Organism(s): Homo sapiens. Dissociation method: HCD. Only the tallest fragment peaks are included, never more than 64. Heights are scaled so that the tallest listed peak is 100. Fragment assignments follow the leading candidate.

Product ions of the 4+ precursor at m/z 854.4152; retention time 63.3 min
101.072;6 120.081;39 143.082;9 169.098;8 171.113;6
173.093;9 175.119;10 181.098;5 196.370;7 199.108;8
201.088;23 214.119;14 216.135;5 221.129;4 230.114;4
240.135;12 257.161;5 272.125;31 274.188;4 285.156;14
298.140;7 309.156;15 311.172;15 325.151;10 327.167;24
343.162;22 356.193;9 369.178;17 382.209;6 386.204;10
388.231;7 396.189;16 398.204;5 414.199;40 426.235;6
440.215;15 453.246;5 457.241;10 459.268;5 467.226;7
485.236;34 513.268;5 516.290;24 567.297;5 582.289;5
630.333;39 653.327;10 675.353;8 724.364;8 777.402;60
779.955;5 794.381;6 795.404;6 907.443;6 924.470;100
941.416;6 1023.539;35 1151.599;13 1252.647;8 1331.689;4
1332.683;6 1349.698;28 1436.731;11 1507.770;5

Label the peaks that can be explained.
y1+ +R at 175.12 | y2+ +V at 274.19 | y3+ +N at 388.23 | y4+ +A at 459.27 | y5+ +G at 516.29 | y6+ +N at 630.33 | y7+ +F at 777.40 | y8+ +F at 924.47 | y9+ +V at 1023.54 | y10+ +Q at 1151.60 | y11+ +T at 1252.65 | y12+ +P at 1349.70 | y12++ at 675.35 | y13+ +S at 1436.73 | y14+ +A at 1507.77 | b2+ +AE at 201.09 | b3+ +A at 272.13 | b4+ +A at 343.16 | b5+ +A at 414.20 | b6+ +A at 485.24 | b7+ +P at 582.29 | b8+ +A at 653.33 | b9+ +A at 724.36 | b10+ +A at 795.40 | y2-NH3+ at 257.16 | y8-NH3+ at 907.44 | y12-H2O+ at 1331.69 | y12-NH3+ at 1332.68 | b4-H2O+ at 325.15 | b5-H2O+ at 396.19 | b6-H2O+ at 467.23 | a2+ at 173.09 | a5+ at 386.20 | a6+ at 457.24 | int AA at 143.08 | int AP at 169.10 | int PT-CO at 171.11 | int PT-H2O at 181.10 | int PT at 199.11 | int NV at 214.12 | int TQ at 230.11 | int AAP at 240.14 | int ANV at 285.16 | int PTQ-H2O at 309.16 | int AAAP at 311.17 | int PTQ at 327.17 | int PAAAS at 398.20 | int PTQV at 426.24 | imm Q at 101.07 | imm F at 120.08

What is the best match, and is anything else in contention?
AEAAAAPAAASGPNQM[Oxidation]SFTFASPTQVFFNGANVR, probability 0.99

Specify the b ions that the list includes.
b2, b3, b4, b5, b6, b7, b8, b9 and b10.

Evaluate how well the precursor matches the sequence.
theoretical_mz=854.4097; error=+6.4 ppm.

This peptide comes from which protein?
ATP synthase F(1) complex subunit delta, mitochondrial (ATP5F1D, P30049), residues 23 to 56.